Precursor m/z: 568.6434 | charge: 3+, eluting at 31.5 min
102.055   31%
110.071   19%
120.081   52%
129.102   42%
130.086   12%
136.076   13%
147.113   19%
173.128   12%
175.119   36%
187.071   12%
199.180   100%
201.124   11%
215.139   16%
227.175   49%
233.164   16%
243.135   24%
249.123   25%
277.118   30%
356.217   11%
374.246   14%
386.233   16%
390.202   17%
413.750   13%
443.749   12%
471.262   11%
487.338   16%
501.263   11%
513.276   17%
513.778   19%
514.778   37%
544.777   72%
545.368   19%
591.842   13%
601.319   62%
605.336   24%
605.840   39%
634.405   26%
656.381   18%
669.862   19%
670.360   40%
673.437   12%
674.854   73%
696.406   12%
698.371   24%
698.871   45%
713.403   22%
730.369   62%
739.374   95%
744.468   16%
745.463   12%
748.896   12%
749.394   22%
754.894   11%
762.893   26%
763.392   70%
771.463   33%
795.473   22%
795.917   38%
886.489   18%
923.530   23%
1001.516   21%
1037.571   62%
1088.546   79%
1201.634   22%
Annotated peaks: y1 +R at 175.119 | y4 +LAK at 487.338 | y5 +F at 634.405 | y6 +H at 771.463 | y6^2+ at 386.233 | y7 +D at 886.489 | y7^2+ at 443.749 | y8 +D at 1001.516 | y8^2+ at 501.263 | y9 +S at 1088.546 | y9^2+ at 544.777 | y10 +I at 1201.634 | y10^2+ at 601.319 | y11^2+ +F at 674.854 | y12^2+ +E at 739.374 | y13^2+ +L at 795.917 | b2 +IL at 227.175 | b3 +E at 356.217 | y12-H2O^2+ at 730.369 | a2 at 199.180 | internal-IS-CO at 173.128 | internal-IS at 201.124 | internal-LE-CO at 215.139 | internal-LE at 243.135 | internal-EF-CO at 249.123 | internal-EF at 277.118 | internal-LEF at 390.202 | imm E at 102.055 | imm H at 110.071 | imm F at 120.081
Ranking:
1. ILEFISDDHFLAKR (near certain, 99%)
Modified residues: none
Molecular formula: C79H122N20O22
Calculated monoisotopic mass: 1702.9043 Da
Precursor error: +2.4 ppm
From protein: GreA/GreB family elongation factor (Amuc_0531, B2UNZ9)
Order not fixed by the main ion series: L11-K13

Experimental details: Biological source: Akkermansia muciniphila ATCC BAA-835. Sample conditions: strain: MucT (ATCC BAA-835); material: cells; medium: basal medium; treatment: vehicle control; time: 21 h. Digestion protease: trypsin. Spectra were acquired by HCD fragmentation; the instrument was Orbitrap Exploris 480.